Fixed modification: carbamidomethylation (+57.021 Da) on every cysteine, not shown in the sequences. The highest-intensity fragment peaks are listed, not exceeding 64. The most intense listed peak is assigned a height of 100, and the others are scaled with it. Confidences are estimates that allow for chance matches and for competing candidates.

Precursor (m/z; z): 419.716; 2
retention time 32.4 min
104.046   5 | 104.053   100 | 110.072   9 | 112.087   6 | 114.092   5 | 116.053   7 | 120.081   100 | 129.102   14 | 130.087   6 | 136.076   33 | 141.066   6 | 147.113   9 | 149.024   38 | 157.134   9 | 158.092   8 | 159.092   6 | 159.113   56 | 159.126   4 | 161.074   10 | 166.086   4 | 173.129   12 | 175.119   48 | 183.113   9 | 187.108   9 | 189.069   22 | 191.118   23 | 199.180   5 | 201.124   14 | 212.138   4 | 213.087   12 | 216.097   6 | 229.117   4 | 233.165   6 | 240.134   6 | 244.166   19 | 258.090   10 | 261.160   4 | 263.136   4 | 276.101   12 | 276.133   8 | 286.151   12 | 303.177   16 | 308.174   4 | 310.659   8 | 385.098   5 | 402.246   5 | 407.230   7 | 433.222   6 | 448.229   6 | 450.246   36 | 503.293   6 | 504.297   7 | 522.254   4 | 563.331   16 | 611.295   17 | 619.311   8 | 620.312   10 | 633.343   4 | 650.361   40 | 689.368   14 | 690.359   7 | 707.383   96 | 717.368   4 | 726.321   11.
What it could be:
1. MGSLFQR | firm
Matched intensity: 60% | Precursor neutral mass: 837.417 Da
Peak annotations: 175.119 is y1 +R | 303.177 is y2 +Q | 450.246 is y3 +F | 563.331 is y4 +L | 650.361 is y5 +S | 707.383 is y6 +G | 189.069 is b2 +MG | 276.101 is b3 +S | 158.092 is y1-NH3 | 286.151 is y2-NH3 | 433.222 is y3-NH3 | 689.368 is y6-H2O | 690.359 is y6-NH3 | 258.090 is b3-H2O | 161.074 is a2 | 173.129 is internal SL-CO | 183.113 is internal SL-H2O | 201.124 is internal SL | 233.165 is internal LF-CO | 261.160 is internal LF | 276.133 is internal FQ | 104.053 is Imm-M | 112.087 is Imm-R-NH3 | 120.081 is Imm-F

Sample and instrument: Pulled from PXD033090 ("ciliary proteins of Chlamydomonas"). In terms of species, the sample is from Chlamydomonas reinhardtii. Conditions of this sample: strain: 21gr (CC-1690, mt+); genotype: wild type; material: cilia. The proteins had been digested by trypsin. Fragmentation: HCD; instrument: Q Exactive HF.